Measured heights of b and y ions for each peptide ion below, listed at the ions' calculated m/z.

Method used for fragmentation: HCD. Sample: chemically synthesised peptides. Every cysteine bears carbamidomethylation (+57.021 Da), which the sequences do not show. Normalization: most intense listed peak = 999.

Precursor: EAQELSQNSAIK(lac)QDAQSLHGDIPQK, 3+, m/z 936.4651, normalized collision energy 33
  mz 147.11 intens 72 y1+
  mz 201.09 intens 38 b2+
  mz 275.17 intens 43 y2+
  mz 329.15 intens 278 b3+
  mz 329.18 intens 104 y6++
  mz 372.22 intens 999 y3+
  mz 397.71 intens 23 y7++
  mz 458.19 intens 233 b4+
  mz 485.31 intens 306 y4+
  mz 497.77 intens 23 y9++
  mz 571.27 intens 87 b5+
  mz 600.34 intens 46 y5+
  mz 654.83 intens 31 y12++
  mz 657.36 intens 224 y6+
  mz 658.30 intens 23 b6+
  mz 718.86 intens 56 y13++
  mz 794.42 intens 263 y7+
  mz 818.92 intens 198 y14++
  mz 843.40 intens 14 b15++
  mz 875.46 intens 93 y15++
  mz 907.50 intens 82 y8+
  mz 910.98 intens 76 y16++
  mz 954.49 intens 87 y17++
  mz 994.53 intens 198 y9+
  mz 1011.52 intens 112 y18++
  mz 1075.55 intens 34 y19++
  mz 1119.06 intens 180 y20++
  mz 1122.59 intens 76 y10+
  mz 1175.60 intens 74 y21++
  mz 1193.63 intens 176 y11+
  mz 1240.12 intens 27 y22++
  mz 1308.65 intens 264 y12+
  mz 1436.71 intens 200 y13+
  mz 1636.83 intens 262 y14+
  mz 1749.91 intens 65 y15+
  mz 1820.95 intens 26 y16+

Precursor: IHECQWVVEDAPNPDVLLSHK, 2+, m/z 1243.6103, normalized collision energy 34
  mz 147.11 intens 113 y1+
  mz 251.15 intens 932 b2+
  mz 284.17 intens 309 y2+
  mz 371.20 intens 444 y3+
  mz 380.19 intens 999 b3+
  mz 484.29 intens 307 y4+
  mz 540.22 intens 264 b4+
  mz 597.37 intens 453 y5+
  mz 668.28 intens 306 b5+
  mz 696.44 intens 311 y6+
  mz 854.36 intens 484 b6+
  mz 908.52 intens 739 y8+
  mz 953.43 intens 549 b7+
  mz 1052.50 intens 304 b8+
  mz 1119.62 intens 683 y10+
  mz 1181.54 intens 140 b9+
  mz 1190.65 intens 448 y11+
  mz 1296.57 intens 208 b10+
  mz 1305.68 intens 251 y12+
  mz 1367.60 intens 378 b11+
  mz 1434.72 intens 346 y13+
  mz 1533.79 intens 426 y14+
  mz 1632.86 intens 292 y15+
  mz 1818.94 intens 162 y16+

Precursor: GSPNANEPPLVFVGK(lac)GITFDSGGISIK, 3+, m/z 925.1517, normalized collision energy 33
  mz 145.06 intens 132 b2+
  mz 147.11 intens 462 y1+
  mz 242.11 intens 89 b3+
  mz 260.20 intens 180 y2+
  mz 347.23 intens 411 y3+
  mz 427.19 intens 112 b5+
  mz 574.36 intens 134 y6+
  mz 661.39 intens 310 y7+
  mz 670.28 intens 229 b7+
  mz 776.41 intens 375 y8+
  mz 923.48 intens 503 y9+
  mz 977.47 intens 188 b10+
  mz 1024.53 intens 999 y10+
  mz 1052.59 intens 119 y20++
  mz 1076.54 intens 292 b11+
  mz 1137.61 intens 241 y11+
  mz 1194.64 intens 838 y12+
  mz 1223.61 intens 188 b12+
  mz 1394.75 intens 119 y13+
  mz 1451.77 intens 414 y14+

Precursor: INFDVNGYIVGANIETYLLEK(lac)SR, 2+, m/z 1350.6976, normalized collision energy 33
  mz 175.12 intens 150 y1+
  mz 228.13 intens 334 b2+
  mz 262.15 intens 86 y2+
  mz 375.20 intens 61 b3+
  mz 462.27 intens 228 y3+
  mz 490.23 intens 141 b4+
  mz 589.30 intens 67 b5+
  mz 591.31 intens 167 y4+
  mz 703.34 intens 27 b6+
  mz 704.39 intens 165 y5+
  mz 760.36 intens 34 b7+
  mz 817.48 intens 122 y6+
  mz 923.43 intens 63 b8+
  mz 980.54 intens 151 y7+
  mz 1036.51 intens 28 b9+
  mz 1081.59 intens 273 y8+
  mz 1210.63 intens 233 y9+
  mz 1323.72 intens 123 y10+
  mz 1437.76 intens 281 y11+
  mz 1508.80 intens 193 y12+
  mz 1565.82 intens 999 y13+
  mz 1664.89 intens 734 y14+
  mz 1777.97 intens 348 y15+
  mz 1941.03 intens 59 y16+
  mz 1998.05 intens 78 y17+

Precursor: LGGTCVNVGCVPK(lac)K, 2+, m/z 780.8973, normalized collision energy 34
  mz 147.11 intens 68 y1+
  mz 171.11 intens 60 b2+
  mz 228.13 intens 56 b3+
  mz 329.18 intens 45 b4+
  mz 347.23 intens 85 y2+
  mz 444.28 intens 999 y3+
  mz 543.35 intens 93 y4+
  mz 760.40 intens 37 y6+
  mz 858.41 intens 41 b9+

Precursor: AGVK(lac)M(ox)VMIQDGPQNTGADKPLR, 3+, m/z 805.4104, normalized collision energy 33
  mz 129.07 intens 19 b2+
  mz 175.12 intens 244 y1+
  mz 228.13 intens 208 b3+
  mz 288.20 intens 23 y2+
  mz 378.72 intens 29 y7++
  mz 385.26 intens 247 y3+
  mz 486.27 intens 33 y9++
  mz 513.35 intens 311 y4+
  mz 575.29 intens 79 b5+
  mz 598.82 intens 50 y11++
  mz 627.33 intens 174 y12++
  mz 628.38 intens 63 y5+
  mz 674.35 intens 78 b6+
  mz 684.85 intens 74 y13++
  mz 699.41 intens 51 y6+
  mz 748.88 intens 77 y14++
  mz 756.44 intens 242 y7+
  mz 805.42 intens 999 y15++
  mz 857.48 intens 164 y8+
  mz 870.94 intens 147 y16++
  mz 918.48 intens 37 b8+
  mz 971.53 intens 226 y9+
  mz 993.99 intens 39 y18++
  mz 1094.05 intens 30 y19++
  mz 1099.59 intens 47 y10+
  mz 1196.64 intens 91 y11+
  mz 1253.66 intens 189 y12+
  mz 1368.69 intens 151 y13+
  mz 1496.75 intens 76 y14+
  mz 1609.83 intens 33 y15+